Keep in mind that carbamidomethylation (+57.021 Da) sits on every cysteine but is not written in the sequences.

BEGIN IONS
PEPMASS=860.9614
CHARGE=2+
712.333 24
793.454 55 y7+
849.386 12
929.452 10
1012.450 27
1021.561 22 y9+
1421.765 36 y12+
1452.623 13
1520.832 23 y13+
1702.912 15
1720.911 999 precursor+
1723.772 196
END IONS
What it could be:
1) AEVEGK(+86.04)DLPEHAVLK, 35%
Observed mass: 1719.908 Da

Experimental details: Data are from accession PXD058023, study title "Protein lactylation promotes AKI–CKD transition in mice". This sample is of Mus musculus origin. Proteolytic enzyme: trypsin. Instrument of acquisition: timsTOF Pro. The peak lists were processed by MaxQuant, which moves fragments of known charge to their 1+ m/z.